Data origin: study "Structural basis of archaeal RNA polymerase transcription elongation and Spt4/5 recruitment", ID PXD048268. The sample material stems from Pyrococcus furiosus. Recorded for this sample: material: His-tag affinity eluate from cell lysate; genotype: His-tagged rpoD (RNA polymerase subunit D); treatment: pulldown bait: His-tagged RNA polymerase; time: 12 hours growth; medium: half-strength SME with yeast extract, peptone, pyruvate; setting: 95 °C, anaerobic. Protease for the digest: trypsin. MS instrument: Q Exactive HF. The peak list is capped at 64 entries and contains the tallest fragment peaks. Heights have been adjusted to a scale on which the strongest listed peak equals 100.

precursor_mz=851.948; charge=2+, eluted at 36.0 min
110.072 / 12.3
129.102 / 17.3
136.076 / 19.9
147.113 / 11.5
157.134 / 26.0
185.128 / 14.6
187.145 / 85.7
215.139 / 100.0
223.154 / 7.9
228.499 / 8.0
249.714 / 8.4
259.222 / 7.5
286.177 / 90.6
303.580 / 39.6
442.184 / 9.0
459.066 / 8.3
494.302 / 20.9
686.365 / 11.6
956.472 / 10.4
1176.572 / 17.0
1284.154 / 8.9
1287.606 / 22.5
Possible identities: {"TIAIQGYGNAGYYLAK": 0.90}
Mods: none
Calculated mass: 1701.8726 Da
Intensity explained: 78%
Cleavages seen: 6 of 15
Interpreted peaks:
| m/z | ion |
|---|---|
| 129.10 | y1-H2O |
| 136.08 | immonium Y |
| 147.11 | y1 |
| 157.13 | int IA-CO |
| 185.13 | int IA |
| 187.15 | a2 |
| 215.14 | b2 |
| 286.18 | b3 |
| 494.30 | y4 |
| 956.47 | y9 |
| 1176.57 | y11 |
| 1287.61 | y12-NH3 |